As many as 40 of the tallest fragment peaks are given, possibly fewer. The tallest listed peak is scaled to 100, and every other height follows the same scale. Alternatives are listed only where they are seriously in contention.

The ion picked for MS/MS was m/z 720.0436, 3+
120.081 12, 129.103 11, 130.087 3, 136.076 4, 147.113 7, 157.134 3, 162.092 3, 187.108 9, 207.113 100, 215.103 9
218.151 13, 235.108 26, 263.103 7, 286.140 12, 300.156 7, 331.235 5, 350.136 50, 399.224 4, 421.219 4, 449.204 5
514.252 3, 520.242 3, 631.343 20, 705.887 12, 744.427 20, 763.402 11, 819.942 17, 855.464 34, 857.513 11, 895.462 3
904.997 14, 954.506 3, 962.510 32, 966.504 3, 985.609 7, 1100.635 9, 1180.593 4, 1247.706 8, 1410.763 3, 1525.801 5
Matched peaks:
120.081,imm(F)
129.103,y(1)-18
130.087,y(1)-17
136.076,imm(Y)
147.113,y(1)
187.108,internal-DV-28
207.113,a(2)
215.103,internal-DV
218.151,y(2)
235.108,b(2)
263.103,internal-FD
286.140,internal-DVA
300.156,internal-ALD
331.235,y(3)
350.136,b(3)
399.224,internal-DVAL
449.204,b(4)
520.242,b(5)
631.343,y(6)
705.887,y(12)^2+
744.427,y(7)
763.402,y(13)^2+
819.942,y(14)^2+
855.464,y(15)^2+
857.513,y(8)
904.997,y(16)^2+
962.510,y(17)^2+
985.609,y(9)
1100.635,y(10)
1247.706,y(11)
1410.763,y(12)
1525.801,y(13)
Proposed peptides: {"SFDVALDYFDKILGNEIAK": 0.99}
Chemical formula: C100H152N22O31 | Calculated monoisotopic mass: 2157.0994 Da | Precursor mass error: +4.4 ppm | Explained intensity: 95% | Bonds covered: 15 of 18 | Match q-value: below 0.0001 | Protein's organism: Methanococcus maripaludis | Measured neutral mass: 2157.109 Da | Order taken from the database: S1-F2, G14-E16

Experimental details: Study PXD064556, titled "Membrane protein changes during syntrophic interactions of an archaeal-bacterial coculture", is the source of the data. Organisms in this study: Nitratidesulfovibrio vulgaris str. Hildenborough and Methanococcus maripaludis S2. Conditions of this sample: treatment: monoculture; material: whole cells; medium: CCMA medium, anaerobic, 37 °C; time: stationary phase. The proteins were cleaved with trypsin. Which instrument and fragmentation? Orbitrap Exploris 480 and HCD.